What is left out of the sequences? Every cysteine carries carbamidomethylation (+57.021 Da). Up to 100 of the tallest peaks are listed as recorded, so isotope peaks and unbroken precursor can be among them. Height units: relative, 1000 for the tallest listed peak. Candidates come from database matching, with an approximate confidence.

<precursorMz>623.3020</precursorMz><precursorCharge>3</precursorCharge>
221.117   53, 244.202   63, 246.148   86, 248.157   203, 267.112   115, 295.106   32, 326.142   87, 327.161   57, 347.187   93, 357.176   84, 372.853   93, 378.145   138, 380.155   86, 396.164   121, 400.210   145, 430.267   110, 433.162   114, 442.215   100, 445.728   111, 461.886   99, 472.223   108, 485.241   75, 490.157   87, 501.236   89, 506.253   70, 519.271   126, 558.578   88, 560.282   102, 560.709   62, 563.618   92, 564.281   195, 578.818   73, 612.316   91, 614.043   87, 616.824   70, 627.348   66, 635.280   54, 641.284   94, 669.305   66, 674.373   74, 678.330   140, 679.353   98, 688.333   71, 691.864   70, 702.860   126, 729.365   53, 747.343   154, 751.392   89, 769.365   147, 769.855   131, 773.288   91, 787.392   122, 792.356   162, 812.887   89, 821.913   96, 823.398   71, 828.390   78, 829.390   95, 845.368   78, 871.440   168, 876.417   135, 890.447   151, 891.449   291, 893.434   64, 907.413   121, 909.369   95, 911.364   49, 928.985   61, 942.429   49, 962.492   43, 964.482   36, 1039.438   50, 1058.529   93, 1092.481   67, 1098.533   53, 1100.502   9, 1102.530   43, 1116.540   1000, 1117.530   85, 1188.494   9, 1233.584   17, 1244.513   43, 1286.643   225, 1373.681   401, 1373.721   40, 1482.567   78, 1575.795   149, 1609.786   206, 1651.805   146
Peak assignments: a2 (267.112), b2 (295.106), b3-H2O (378.145), b3 (396.164), y7++ (445.728), y8-H2O++ (501.236), y12-H2O++ (678.330), y14++ (787.392), y7 (890.447), y9-H2O (1098.533), y9 (1116.540), y11 (1286.643), y12 (1373.681)
Ranking:
#1 YMTVSGLPEPCIHHAR	high, 90%
PTMs: only the fixed ones
Elemental formula: C81H126N24O23S2
Explained intensity: 28%
Bond coverage: 6 of 15
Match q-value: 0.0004
Measured neutral mass: 1866.884 Da
Order taken from the database: Y1-M2, G6-L7, P8-E9, P10-R16

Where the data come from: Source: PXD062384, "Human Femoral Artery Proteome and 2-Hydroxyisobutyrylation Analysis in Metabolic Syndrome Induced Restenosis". This one is from Homo sapiens. Protease: trypsin. The instrument was timsTOF Pro. Note that fragments of known charge are reported as if singly charged.